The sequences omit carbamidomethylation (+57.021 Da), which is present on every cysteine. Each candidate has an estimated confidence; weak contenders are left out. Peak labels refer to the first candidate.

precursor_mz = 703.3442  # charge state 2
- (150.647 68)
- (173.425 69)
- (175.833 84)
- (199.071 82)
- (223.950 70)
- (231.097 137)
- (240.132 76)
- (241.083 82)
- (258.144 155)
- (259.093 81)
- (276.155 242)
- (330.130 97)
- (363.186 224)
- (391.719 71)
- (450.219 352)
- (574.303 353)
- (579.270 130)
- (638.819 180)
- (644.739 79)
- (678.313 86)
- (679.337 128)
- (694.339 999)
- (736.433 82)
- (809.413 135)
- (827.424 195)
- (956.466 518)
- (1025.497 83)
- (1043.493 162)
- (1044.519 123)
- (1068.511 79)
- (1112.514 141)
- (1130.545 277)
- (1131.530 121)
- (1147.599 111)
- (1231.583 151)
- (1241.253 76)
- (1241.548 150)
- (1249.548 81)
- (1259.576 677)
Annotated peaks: y2 (276.155); y3 (363.186); y4 (450.219); y5 (579.270); y10 (1147.599); y10++ (574.303); y11++ (638.819); b2 (259.093); b3 (330.130); b7 (827.424); b8 (956.466); b9 (1043.493); b10 (1130.545); b11 (1259.576); y2-H2O (258.144); b2-H2O (241.083); b7-H2O (809.413); b9-H2O (1025.497); b10-H2O (1112.514); b11-H2O (1241.548); a2 (231.097); a11 (1231.583); precursor-H2O++ (694.339)
Putative peptide: EEALREVESSEK, high
PTMs: none; Elemental formula: C57H96N16O25; Mass error: +0.4 ppm; Explained intensity: 80%; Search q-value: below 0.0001; Source protein: 5-methyltetrahydropteroyltriglutamate--homocysteine methyltransferase (metE, O67606); Residues: 372-383; Precursor neutral mass: 1404.674 Da; Order not shown by the fragments: L4-V7

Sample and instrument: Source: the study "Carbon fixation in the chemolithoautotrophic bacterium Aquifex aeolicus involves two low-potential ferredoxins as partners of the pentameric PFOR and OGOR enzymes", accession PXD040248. Sample from Aquifex aeolicus. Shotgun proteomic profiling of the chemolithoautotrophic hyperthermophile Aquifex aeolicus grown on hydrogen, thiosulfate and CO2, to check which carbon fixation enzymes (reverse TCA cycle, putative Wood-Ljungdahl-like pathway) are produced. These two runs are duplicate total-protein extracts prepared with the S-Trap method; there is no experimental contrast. Experimental condition: strain: VF5; material: cells; medium: SME mineral medium with H2/CO2 and thiosulfate; time: late exponential phase; extract: soluble fraction. Enzymatic digestion was performed using trypsin. Note that the data were acquired on Q Exactive with HCD fragmentation.